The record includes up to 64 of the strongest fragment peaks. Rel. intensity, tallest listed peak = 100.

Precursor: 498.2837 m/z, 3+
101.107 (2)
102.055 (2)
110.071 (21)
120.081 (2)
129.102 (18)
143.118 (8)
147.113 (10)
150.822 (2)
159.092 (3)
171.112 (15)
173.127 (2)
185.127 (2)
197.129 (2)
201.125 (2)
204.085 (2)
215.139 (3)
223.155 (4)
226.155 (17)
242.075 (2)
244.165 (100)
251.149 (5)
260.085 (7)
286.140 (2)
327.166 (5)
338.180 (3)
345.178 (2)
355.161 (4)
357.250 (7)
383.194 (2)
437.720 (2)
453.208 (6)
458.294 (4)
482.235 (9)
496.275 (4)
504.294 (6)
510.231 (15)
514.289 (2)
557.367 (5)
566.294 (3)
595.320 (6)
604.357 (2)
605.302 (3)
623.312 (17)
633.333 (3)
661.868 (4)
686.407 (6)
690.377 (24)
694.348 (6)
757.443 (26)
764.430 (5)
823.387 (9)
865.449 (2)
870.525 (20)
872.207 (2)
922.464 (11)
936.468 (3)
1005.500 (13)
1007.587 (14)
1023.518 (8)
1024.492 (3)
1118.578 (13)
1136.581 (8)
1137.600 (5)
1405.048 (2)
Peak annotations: y1 = 147.113 | y2 = 244.165 | y3 = 357.250 | y4 = 458.294 | y5 = 557.367 | y6 = 686.407 | y7 = 757.443 | y8 = 870.525 | y9 = 1007.587 | y9(2+) = 504.294 | y11(2+) = 604.357 | y12(2+) = 661.868 | y13(2+) = 690.377 | b2 = 171.112 | b3 = 286.140 | b6 = 623.312 | b9 = 936.468 | b11 = 1136.581 | y1-H2O = 129.102 | y2-H2O = 226.155 | b4-H2O = 355.161 | b6-H2O = 605.302 | b11-H2O = 1118.578 | a2 = 143.118 | a6 = 595.320 | internal SI-CO = 173.127 | internal IA = 185.127 | internal TL-H2O = 197.129 | internal SI = 201.125 | internal TL = 215.139 | internal IH-CO = 223.155 | internal GDS-H2O = 242.075 | internal IH = 251.149 | internal GDS = 260.085 | internal SIH = 338.180 | internal DSIH = 453.208 | imm(K) = 101.107 | imm(E) = 102.055 | imm(H) = 110.071
Leading candidate: IGDSIHIAEVTLPK, 0.99
Modified residues: none | Share of listed intensity explained: 77% | Cleavages seen: 12 of 13 | Observed mass: 1491.829 Da | Residues the ladder does not order: S4-I5

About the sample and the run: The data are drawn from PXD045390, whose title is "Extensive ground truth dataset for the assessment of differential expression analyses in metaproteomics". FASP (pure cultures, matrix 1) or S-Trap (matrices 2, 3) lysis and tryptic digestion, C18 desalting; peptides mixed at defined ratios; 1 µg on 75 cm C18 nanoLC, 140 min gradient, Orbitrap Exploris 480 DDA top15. The enzyme used for digestion was trypsin. The instrument was Orbitrap Exploris 480, and the fragmentation method was HCD.